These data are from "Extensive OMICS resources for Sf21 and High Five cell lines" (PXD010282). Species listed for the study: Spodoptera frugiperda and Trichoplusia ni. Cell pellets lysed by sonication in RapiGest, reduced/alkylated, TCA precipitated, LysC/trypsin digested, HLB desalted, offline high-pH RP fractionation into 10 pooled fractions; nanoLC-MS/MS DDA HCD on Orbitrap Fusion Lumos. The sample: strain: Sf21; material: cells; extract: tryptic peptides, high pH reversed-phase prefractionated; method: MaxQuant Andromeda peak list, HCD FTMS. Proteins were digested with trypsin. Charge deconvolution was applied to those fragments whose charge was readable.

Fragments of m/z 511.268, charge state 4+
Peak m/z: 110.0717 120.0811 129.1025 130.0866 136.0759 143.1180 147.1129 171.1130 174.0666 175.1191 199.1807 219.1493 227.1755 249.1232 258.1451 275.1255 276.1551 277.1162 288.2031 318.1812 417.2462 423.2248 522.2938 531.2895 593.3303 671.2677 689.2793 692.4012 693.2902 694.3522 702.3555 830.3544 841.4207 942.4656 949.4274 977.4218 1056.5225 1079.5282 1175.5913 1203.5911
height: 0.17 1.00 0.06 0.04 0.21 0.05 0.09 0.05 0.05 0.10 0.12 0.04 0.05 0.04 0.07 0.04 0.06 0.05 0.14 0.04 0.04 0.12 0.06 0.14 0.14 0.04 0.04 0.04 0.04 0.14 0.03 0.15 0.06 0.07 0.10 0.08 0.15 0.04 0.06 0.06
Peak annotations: 147.1129 = y_1+, 276.1551 = y_2+, 423.2248 = y_3+, 522.2938 = y_4+, 593.3303 = y_5+, 692.4012 = y_6+, 227.1755 = b_2+, 1056.5225 = b_10+, 1203.5911 = b_11+, 129.1025 = y_1-H2O+, 130.0866 = y_1-NH3+, 258.1451 = y_2-H2O+, 199.1807 = a_2+, 1175.5913 = a_11+, 143.1180 = internal-VA-CO, 171.1130 = internal-VA, 249.1232 = internal-FE-CO, 275.1255 = internal-HH, 277.1162 = internal-FE, 318.1812 = internal-FVA, 110.0717 = imm(H), 120.0811 = imm(F)
Assignment: ILPHHQDTGGFFVAVFEK, firm
Modifications: none
Chemical formula: C97H140N24O25
Explained intensity: 63%
Bonds covered: 9 of 17
Observed mass: 2041.043 Da
Stretches of unproven order: P3-G10